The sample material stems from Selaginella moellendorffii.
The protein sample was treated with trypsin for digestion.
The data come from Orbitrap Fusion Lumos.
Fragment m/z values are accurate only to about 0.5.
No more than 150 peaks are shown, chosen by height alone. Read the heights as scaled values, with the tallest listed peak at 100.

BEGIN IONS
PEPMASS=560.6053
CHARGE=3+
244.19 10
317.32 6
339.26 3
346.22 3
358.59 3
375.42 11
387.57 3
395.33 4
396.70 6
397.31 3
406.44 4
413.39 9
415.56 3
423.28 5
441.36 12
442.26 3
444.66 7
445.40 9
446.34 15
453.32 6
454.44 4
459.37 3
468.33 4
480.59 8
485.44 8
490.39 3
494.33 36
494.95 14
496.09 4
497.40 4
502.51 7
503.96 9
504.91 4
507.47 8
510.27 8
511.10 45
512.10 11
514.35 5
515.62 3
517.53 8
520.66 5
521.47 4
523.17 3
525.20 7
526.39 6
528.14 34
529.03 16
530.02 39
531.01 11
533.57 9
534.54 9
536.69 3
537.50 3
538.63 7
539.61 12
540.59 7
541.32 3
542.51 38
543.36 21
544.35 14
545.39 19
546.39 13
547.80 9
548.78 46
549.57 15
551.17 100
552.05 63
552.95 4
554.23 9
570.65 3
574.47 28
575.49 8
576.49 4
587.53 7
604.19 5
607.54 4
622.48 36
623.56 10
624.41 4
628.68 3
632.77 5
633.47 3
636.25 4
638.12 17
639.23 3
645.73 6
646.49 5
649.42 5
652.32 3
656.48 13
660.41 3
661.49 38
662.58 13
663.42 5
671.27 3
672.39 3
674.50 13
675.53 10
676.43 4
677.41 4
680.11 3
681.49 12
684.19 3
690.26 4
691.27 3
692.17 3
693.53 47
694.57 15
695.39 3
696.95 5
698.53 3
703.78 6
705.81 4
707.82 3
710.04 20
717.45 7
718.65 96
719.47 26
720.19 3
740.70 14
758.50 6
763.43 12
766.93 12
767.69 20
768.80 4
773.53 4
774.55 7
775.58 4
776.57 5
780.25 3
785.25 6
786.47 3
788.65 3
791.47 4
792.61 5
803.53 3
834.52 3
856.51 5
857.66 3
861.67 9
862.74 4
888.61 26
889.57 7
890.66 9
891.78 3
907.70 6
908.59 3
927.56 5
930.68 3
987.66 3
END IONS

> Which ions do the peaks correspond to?
406.44 = y4, 507.47 = y5 +T, 622.48 = y6 +D, 693.53 = y7 +A, 792.61 = y8 +V, 503.96 = y10(2+) +VD, 545.39 = b5, 674.50 = b6 +E, 773.53 = b7 +V, 888.61 = b8 +D, 987.66 = b9 +V, 494.33 = b9(2+), 530.02 = b10(2+) +A, 638.12 = b12(2+) +DT, 681.49 = b13(2+) +S, 656.48 = b6-H2O, 767.69 = b15(2+) or y15-H2O(2+), 623.56 = y6 M+1, 694.57 = y7 M+1, 889.57 = b8 M+1

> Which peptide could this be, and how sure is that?
  KAEDTEVDVADTSATK - 0.99

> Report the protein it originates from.
AP-2 complex subunit alpha (SELMODRAFT_230624, D8R188), residues 606 to 621; number of other genes with the same peptide: 1.

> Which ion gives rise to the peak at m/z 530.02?
You are looking at b10(2+) at m/z 530.02, which corresponds to the first 10 residues (KAEDTEVDVA), charge 2+.

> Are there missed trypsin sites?
1, located after K1.